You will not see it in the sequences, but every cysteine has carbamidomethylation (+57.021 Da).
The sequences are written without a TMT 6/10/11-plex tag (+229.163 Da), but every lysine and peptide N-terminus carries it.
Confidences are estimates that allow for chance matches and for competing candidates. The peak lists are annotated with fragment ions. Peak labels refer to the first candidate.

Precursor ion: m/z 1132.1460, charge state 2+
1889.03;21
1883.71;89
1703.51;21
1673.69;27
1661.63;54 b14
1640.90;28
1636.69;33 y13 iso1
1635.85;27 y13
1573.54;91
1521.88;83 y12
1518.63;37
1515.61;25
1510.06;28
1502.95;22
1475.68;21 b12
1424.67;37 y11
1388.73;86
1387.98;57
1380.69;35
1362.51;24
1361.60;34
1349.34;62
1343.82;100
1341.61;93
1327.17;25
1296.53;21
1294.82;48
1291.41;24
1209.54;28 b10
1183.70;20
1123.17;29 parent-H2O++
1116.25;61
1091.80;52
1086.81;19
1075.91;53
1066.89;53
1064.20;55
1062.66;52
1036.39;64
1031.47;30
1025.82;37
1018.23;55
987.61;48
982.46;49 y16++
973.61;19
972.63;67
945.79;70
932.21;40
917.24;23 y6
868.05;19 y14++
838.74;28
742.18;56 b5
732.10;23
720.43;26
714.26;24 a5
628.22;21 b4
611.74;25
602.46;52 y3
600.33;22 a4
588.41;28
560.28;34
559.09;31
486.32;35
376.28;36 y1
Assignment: APMVNPTLGVHEADLLK
ID confidence: firm
Chemical formula: C96[13C]8H173N23[15N]2O28S
Calculated monoisotopic mass: 2262.2812 Da
Precursor error: -1.6 ppm
Bond coverage: 10 of 16
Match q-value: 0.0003
Neutral mass: 2262.277 Da

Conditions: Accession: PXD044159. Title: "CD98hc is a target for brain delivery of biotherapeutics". Derived from Homo sapiens. Proteins were cut into peptides with trypsin. Setup: Orbitrap Fusion, CID. MS2 resolution: low (0.5 m/z tolerance).